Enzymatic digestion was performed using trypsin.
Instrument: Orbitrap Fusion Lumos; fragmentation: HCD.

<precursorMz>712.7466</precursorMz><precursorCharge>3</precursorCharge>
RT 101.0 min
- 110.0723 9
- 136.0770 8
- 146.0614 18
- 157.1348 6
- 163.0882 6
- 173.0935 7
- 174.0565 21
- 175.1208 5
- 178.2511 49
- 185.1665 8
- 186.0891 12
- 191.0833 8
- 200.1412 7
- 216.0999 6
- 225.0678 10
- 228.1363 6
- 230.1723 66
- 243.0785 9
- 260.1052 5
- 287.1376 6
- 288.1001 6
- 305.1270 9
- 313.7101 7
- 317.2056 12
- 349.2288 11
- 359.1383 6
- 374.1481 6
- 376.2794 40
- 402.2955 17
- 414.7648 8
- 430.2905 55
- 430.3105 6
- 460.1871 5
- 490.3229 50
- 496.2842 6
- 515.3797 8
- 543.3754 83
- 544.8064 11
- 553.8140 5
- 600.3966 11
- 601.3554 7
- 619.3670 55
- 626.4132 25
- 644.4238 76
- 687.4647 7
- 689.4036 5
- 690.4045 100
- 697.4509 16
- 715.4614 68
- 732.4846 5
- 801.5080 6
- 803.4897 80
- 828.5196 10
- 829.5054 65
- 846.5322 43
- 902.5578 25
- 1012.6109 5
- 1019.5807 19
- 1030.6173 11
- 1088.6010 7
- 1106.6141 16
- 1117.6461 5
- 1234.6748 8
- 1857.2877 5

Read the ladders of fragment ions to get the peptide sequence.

Charge 3+ and m/z 712.7466 put the neutral mass of the precursor at 2135.218 Da.

The y series is read from the C-terminus and starts from water plus a proton (19.018):
y1 376.2794: +357.2616 = K(+229.16)
y2 490.3229: +114.0435 = N
y3 619.3670: +129.0441 = E
y4 690.4045: +71.0375 = A
y5 803.4897: +113.0852 = L/I
y6 902.5578: +99.0681 = V
y7 1030.6173: +128.0595 = Q
y8 1117.6461: +87.0288 = S
Difference between MH+ and the last y ion: 1018.58 = an unread stretch

b-ion series, N-terminus onward, starting at 1.007 (a proton):
b1 317.2056: +316.1983 = S with the terminal +229.16
b2 430.2905: +113.0849 = L/I
b3 543.3754: +113.0849 = L/I
b4 644.4238: +101.0484 = T
b5 715.4614: +71.0376 = A
b6 829.5054: +114.0440 = N
b7 1019.5807: +190.0753 = W(+3.99)
b8 1106.6141: +87.0334 = S
b9 1234.6748: +128.0607 = Q

The matched peptide reads [+229.1629]-SIITANW[+3.9949]SQVIAENK[+229.1629] and has a calculated mass of 2135.199 Da. These steps cannot tell L from I.

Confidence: 90%
Fragment assignments: int TA 173.0935, int AN 186.0891, int QV-CO 200.1412, int SQ 216.0999, int QV 228.1363, tag ion 230.1723, int TAN 287.1376, int NW[+3.9949] 305.1270, b1 317.2056, y1 376.2794, a2 402.2955, b2 430.2905, y2 490.3229, a3 515.3797, b3 543.3754, y3-H2O 601.3554, y3 619.3670, b4-H2O 626.4132, b4 644.4238, a5 687.4647, y4 690.4045, b5-H2O 697.4509, b5 715.4614, a6 801.5080, y5 803.4897, b6 829.5054, y6 902.5578, y7-H2O 1012.6109, b7 1019.5807, y7 1030.6173, b8-H2O 1088.6010, b8 1106.6141, y8 1117.6461, b9 1234.6748